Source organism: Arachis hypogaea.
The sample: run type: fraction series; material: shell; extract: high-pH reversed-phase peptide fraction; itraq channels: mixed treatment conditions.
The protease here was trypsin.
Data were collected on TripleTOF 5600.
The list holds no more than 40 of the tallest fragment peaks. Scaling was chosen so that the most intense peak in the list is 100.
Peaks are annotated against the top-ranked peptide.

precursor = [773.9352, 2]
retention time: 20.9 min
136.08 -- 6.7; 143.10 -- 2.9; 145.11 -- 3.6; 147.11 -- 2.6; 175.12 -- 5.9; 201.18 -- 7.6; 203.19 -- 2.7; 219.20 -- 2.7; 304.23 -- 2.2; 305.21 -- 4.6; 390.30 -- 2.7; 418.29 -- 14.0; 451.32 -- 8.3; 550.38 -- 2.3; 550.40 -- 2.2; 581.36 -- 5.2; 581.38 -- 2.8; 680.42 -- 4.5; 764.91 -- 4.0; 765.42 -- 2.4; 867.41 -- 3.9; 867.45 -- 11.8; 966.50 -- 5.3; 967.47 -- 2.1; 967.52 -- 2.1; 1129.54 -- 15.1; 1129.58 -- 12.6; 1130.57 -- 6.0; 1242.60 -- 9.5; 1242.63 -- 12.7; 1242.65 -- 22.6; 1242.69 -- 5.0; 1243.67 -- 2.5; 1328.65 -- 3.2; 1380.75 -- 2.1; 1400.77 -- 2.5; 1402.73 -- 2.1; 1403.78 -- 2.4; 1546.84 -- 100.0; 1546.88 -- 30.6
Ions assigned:
ion	m/z
y1 +R	175.12
y8	867.45
y9 +V	966.50
y10 +Y	1129.58
b1 +(+304.21)-L	418.29
b2 +Y	581.36
b3 +V	680.42
a1	390.30
precursor-NH3^2+	765.42
immonium Y	136.08
tag ion	305.21
Suggested sequence: (+304.21)-LYVGSQSLGYR, probability 0.90
PTMs: an iTRAQ 8-plex tag on the N-terminus
Molecular formula: C63[13C]7H111N18[15N]O20
Matched intensity: 22%
Bonds covered: 4 of 10
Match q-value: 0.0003
Neutral mass: 1545.856 Da
Order not fixed by the main ion series: G4-Y10